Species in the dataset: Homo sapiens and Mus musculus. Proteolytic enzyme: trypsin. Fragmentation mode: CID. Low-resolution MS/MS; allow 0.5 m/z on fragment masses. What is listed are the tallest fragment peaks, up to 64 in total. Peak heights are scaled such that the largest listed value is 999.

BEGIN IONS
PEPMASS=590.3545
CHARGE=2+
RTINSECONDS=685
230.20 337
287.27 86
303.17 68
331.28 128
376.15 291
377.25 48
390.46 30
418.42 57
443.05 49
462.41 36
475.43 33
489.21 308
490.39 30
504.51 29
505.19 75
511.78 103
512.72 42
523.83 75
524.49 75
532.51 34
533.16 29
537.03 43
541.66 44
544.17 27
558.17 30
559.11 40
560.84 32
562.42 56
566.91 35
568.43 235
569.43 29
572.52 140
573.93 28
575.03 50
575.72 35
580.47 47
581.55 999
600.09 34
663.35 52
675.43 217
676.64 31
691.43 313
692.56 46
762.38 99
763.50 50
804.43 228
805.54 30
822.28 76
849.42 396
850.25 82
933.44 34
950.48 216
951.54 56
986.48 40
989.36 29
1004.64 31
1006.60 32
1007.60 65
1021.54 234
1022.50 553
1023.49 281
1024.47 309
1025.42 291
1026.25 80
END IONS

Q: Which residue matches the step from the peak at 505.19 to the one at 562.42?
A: The residue matching the gap of 57.23 is glycine (G), residue mass 57.02.

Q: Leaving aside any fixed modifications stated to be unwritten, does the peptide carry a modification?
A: Yes, the peptide has a TMT 6/10/11-plex tag on the N-terminus and a TMT 6/10/11-plex tag on K7.

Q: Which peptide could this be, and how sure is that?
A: [TMT6plex]-TSSGEIK[TMT6plex] (prob. 0.99)

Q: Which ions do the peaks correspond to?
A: a1 = 303.17 | b1 = 331.28 | y1 = 376.15 | y1 iso1 = 377.25 | y2 = 489.21 | y2 iso1 = 490.39 | b3 = 505.19 | b4-H2O = 544.17 | b4 = 562.42 | precursor-H2O++ = 581.55 | y4 = 675.43 | b5 = 691.43 | b5 iso1 = 692.56 | y5 = 762.38 | y5 iso1 = 763.50 | b6 = 804.43 | b6 iso1 = 805.54 | y6 = 849.42 | y6 iso1 = 850.25